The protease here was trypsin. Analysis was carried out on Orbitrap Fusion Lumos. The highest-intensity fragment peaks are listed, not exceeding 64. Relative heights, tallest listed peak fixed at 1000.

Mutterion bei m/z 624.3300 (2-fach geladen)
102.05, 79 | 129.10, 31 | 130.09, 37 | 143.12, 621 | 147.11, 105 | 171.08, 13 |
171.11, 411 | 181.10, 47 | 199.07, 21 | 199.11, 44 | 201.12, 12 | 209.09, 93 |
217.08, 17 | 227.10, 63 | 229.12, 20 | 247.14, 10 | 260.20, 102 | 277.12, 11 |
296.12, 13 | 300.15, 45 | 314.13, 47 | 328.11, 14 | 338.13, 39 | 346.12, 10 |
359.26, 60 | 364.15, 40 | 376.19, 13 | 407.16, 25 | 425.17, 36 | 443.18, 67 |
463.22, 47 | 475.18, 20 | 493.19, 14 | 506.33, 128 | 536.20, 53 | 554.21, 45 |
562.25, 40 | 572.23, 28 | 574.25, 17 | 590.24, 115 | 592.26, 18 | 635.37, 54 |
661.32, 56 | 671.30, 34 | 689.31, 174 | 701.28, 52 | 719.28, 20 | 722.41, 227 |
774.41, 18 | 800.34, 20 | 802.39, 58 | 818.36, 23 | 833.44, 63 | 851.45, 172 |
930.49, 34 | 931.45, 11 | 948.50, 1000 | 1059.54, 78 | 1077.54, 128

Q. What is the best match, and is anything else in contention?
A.
* AVEPESEFVIK 99%

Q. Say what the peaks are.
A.
| m/z | ion |
|---|---|
| 102.05 | imm E |
| 129.10 | y1-18 |
| 130.09 | y1-17 |
| 143.12 | a2 |
| 147.11 | y1 |
| 171.11 | b2 |
| 199.07 | ES-18 internal |
| 199.11 | EP-28 internal |
| 201.12 | VE-28 internal |
| 209.09 | EP-18 internal |
| 217.08 | ES internal |
| 227.10 | EP internal |
| 229.12 | VE internal |
| 247.14 | FV internal |
| 260.20 | y2 |
| 277.12 | EF internal |
| 296.12 | PES-18 internal |
| 300.15 | b3 |
| 314.13 | PES internal |
| 328.11 | ESE-18 internal |
| 346.12 | ESE internal |
| 359.26 | y3 |
| 364.15 | SEF internal |
| 376.19 | EFV internal |
| 443.18 | EPES internal |
| 463.22 | SEFV internal |
| 493.19 | ESEF internal |
| 506.33 | y4 |
| 590.24 | PESEF internal |
| 635.37 | y5 |
| 689.31 | PESEFV internal |
| 722.41 | y6 |
| 833.44 | y7-18 |
| 851.45 | y7 |
| 930.49 | y8-18 |
| 948.50 | y8 |
| 1059.54 | y9-18 |
| 1077.54 | y9 |

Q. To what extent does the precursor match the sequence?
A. +0.7 ppm, based on a calculated m/z of 624.3295.

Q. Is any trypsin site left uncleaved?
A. Missed sites: 0.

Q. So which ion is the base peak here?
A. m/z 948.50 represents y8, namely the last 8 residues (PESEFVIK), charge 1+.